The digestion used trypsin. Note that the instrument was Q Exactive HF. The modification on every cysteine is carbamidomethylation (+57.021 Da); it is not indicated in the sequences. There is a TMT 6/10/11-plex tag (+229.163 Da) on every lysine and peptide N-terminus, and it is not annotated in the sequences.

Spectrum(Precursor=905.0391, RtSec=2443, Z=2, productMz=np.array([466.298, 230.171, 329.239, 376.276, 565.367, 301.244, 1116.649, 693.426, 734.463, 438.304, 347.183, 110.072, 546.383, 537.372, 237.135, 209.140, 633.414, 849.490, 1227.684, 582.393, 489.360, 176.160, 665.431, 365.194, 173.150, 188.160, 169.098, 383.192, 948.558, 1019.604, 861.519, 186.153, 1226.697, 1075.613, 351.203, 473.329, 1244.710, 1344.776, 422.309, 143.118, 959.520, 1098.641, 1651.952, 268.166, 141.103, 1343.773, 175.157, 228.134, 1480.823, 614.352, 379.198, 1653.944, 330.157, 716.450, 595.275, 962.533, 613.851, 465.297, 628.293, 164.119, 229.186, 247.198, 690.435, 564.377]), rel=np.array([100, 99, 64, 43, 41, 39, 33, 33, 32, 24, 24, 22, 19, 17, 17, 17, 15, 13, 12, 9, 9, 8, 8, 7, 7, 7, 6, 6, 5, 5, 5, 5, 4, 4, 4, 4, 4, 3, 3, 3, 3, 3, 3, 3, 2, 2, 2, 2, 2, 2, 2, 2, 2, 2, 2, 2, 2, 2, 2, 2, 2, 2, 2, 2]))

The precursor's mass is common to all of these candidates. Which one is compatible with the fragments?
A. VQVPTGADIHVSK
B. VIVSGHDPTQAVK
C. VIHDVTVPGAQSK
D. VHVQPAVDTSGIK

Option D. Matched b and y ions stand at 3 for A, 4 for B, 3 for C and 18 for D.

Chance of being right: 99%
Identified fragments: 466.298 b2 | 230.171 tag ion | 329.239 b1 | 376.276 y1 | 565.367 b3 | 301.244 a1 | 1116.649 y9 | 693.426 b4 | 734.463 y5 | 438.304 a2 | 110.072 immonium H | 546.383 y3 | 537.372 a3 | 237.135 internal HV | 209.140 internal HV-CO | 633.414 y4 | 849.490 y6 | 1227.684 y10-NH3 | 489.360 y2 | 665.431 a4 | 365.194 internal HVQ | 169.098 internal PA | 383.192 internal PAVD | 948.558 y7 | 1019.604 y8 | 861.519 b6 | 1226.697 y10-H2O | 1075.613 b8 | 1244.710 y10 | 1344.776 y11 isotope | 1098.641 y9-H2O | 268.166 internal PAV | 141.103 internal PA-CO | 1343.773 y11 | 228.134 internal VQ | 1480.823 y12 | 614.352 y10-H2O(2+) isotope | 716.450 y5-H2O | 613.851 y10-H2O(2+)